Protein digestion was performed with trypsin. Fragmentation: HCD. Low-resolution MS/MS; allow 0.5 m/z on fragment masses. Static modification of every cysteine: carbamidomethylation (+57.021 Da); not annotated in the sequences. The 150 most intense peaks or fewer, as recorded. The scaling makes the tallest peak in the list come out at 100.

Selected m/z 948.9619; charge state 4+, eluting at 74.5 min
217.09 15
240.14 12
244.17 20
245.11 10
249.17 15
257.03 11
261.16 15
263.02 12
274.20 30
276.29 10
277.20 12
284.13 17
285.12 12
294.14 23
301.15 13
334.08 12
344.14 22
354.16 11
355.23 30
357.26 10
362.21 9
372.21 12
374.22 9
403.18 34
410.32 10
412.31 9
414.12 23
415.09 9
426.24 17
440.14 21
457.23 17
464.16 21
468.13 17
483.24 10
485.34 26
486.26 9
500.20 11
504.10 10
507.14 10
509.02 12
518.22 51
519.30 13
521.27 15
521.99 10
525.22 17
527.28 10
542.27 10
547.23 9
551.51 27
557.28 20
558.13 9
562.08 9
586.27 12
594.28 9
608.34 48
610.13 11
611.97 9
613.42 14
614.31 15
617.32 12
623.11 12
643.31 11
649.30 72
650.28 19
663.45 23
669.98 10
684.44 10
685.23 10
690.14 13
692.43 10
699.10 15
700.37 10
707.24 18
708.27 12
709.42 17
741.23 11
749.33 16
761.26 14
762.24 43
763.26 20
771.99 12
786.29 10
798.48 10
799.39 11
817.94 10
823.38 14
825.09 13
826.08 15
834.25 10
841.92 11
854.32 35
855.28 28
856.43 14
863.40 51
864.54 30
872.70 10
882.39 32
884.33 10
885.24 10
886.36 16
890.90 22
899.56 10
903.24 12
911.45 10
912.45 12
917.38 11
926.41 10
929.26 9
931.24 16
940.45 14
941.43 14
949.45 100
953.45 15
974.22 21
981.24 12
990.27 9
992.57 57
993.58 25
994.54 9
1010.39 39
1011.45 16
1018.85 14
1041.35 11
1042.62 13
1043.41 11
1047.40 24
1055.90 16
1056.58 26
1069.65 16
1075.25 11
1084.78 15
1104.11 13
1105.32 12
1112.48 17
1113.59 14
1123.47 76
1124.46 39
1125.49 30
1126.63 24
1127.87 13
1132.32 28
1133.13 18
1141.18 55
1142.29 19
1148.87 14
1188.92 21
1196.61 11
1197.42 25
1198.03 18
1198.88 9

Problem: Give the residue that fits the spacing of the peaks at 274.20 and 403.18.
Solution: Observed difference: 128.98. Matching residue: glutamate (E). Residue mass: 129.04.

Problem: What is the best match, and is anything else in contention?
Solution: {"QQDLGPYTPSHTVDQLSEGGLGLYLMETLMDEVR": "almost certain"}

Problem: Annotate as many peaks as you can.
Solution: {"257.03": "b2", "274.20": "y2", "344.14": "a3", "354.16": "b3-H2O", "372.21": "b3", "403.18": "y3", "468.13": "b4-NH3", "485.34": "b4", "486.26": "b4+i", "500.20": "y4-H2O", "518.22": "y4", "519.30": "y4+i", "525.22": "b5-NH3", "542.27": "b5", "649.30": "y5", "650.28": "y5+i", "663.45": "b12(2+)", "762.24": "y6", "763.26": "y6+i", "863.40": "y7", "864.54": "y7+i", "886.36": "b8-NH3", "992.57": "y8", "993.58": "y8+i", "1112.48": "b21(2+)", "1123.47": "y9", "1124.46": "y9+i", "1141.18": "b22(2+)", "1197.42": "b23(2+)"}